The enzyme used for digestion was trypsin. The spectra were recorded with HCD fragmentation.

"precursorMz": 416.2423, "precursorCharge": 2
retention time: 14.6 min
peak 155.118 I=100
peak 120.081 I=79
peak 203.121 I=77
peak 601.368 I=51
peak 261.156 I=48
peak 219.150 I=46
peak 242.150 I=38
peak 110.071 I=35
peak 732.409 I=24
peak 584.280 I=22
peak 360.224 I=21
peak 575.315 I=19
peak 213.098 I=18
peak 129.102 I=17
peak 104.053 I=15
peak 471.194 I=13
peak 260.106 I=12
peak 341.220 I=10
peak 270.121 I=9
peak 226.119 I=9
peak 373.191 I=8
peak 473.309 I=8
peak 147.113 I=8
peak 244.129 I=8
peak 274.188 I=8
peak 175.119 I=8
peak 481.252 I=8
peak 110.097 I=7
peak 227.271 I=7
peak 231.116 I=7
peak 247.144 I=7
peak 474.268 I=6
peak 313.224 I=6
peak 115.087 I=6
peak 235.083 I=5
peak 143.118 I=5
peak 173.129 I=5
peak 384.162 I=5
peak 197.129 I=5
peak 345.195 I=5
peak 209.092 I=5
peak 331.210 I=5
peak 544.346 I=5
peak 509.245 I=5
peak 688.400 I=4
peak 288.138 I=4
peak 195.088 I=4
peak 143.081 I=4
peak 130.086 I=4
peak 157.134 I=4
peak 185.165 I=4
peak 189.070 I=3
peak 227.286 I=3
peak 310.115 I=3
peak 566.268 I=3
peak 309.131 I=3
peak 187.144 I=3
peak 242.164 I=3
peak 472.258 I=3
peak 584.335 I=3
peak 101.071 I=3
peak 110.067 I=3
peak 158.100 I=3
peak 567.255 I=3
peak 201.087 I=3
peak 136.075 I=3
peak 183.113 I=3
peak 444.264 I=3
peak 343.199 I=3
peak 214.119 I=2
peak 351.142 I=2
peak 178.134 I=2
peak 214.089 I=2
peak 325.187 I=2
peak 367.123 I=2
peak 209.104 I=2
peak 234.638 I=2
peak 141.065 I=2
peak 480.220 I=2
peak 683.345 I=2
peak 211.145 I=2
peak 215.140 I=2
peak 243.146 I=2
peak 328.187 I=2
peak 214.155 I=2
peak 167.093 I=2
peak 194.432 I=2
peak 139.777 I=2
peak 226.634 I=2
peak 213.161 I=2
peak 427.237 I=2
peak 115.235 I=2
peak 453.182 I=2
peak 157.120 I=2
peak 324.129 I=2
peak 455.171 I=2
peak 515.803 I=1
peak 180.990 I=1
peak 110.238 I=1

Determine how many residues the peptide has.
8 residues long.

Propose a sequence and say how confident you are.
VMGALVNK
Est. probability: 0.99

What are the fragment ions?
immonium M (104.05) | y1-H2O (129.10) | y1-NH3 (130.09) | y1 (147.11) | a2 (203.12) | b2 (231.12) | internal-GAL (242.15) | y2-H2O (243.15) | y2-NH3 (244.13) | internal-MGA (260.11) | y2 (261.16) | b3 (288.14) | internal-GALV (341.22) | y3-NH3 (343.20) | y3 (360.22) | internal-MGAL (373.19) | a5 (444.26) | b5 (472.26) | y4 (473.31) | y5 (544.35) | y6-NH3 (584.34) | y6 (601.37) | y7 (732.41)

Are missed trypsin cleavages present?
There are none.

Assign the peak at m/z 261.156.
m/z 261.156 corresponds to y2, i.e. the last 2 residues (NK), charge 1+.

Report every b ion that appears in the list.
b2, b3 and b5.

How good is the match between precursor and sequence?
Since the calculated m/z is 416.2415, the error works out to +2.0 ppm.